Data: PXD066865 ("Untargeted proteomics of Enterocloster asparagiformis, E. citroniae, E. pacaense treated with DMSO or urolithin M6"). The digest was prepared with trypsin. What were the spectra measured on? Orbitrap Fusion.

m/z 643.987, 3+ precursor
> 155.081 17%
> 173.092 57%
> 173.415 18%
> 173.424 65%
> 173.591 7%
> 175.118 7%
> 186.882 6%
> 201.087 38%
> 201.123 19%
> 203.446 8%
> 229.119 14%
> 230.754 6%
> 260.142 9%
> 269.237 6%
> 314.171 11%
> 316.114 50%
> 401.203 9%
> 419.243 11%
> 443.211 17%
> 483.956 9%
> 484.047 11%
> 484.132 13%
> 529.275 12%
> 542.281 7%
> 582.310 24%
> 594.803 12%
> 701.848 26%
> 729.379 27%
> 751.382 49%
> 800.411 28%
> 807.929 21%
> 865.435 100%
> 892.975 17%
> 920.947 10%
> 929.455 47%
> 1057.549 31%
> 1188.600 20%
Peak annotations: 173.092 -> a2; 175.118 -> y1; 201.087 -> b2; 201.123 -> internal DI-CO; 229.119 -> internal DI; 260.142 -> internal MK; 314.171 -> internal VDV; 316.114 -> b3; 419.243 -> y3; 443.211 -> internal DIVD; 529.275 -> y8^2+; 582.310 -> y4; 594.803 -> y9^2+; 701.848 -> y11^2+; 729.379 -> y5; 751.382 -> y12^2+; 800.411 -> y6; 807.929 -> y13^2+; 865.435 -> y14^2+; 920.947 -> y15-H2O^2+; 929.455 -> y7; 1057.549 -> y8; 1188.600 -> y9
Peptide candidates:
- AEDIVDVMKEAFYLMR | near certain, 99%
Formula: C86H136N20O26S2
Monoisotopic mass: 1928.9376 Da
Bond coverage: 12 of 15
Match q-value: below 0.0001
Source protein: Glyoxylate carboligase (ABID13_002831, A0AA41K554)
Position in protein: 133-148
Protein's organism: Enterocloster citroniae
Measured neutral mass: 1928.939 Da
Residues the ladder does not order: A1-E2, D6-V7, L14-M15